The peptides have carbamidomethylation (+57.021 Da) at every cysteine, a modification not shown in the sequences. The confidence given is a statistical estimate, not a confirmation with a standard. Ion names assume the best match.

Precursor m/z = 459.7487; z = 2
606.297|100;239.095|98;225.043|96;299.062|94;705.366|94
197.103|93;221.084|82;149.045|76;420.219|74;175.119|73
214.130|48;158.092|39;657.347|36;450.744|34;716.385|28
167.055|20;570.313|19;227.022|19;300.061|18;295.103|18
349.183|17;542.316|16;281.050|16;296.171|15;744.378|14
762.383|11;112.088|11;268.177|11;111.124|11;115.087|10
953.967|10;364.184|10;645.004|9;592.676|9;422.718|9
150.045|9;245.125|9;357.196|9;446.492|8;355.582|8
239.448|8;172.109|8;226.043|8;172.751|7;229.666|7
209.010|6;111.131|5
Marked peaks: 112.088 is imm. R-NH3, 158.092 is y1-NH3, 175.119 is y1, 197.103 is b2-NH3, 214.130 is b2, 245.125 is y2-NH3, 296.171 is b3-NH3, 349.183 is y3, 364.184 is b7-NH3²⁺, 420.219 is y4, 450.744 is precursor-H2O²⁺, 542.316 is a5, 570.313 is b5, 606.297 is y5, 657.347 is b6, 705.366 is y6, 716.385 is a7, 744.378 is b7
Possible sequences: {"GRVWASSR": 0.99}
Precursor mass error: -0.3 ppm; Precursor neutral mass: 917.483 Da; Stretches of unproven order: G1-R2

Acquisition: Sample species: Homo sapiens. Cleavage enzyme: trypsin. Method used for fragmentation: HCD.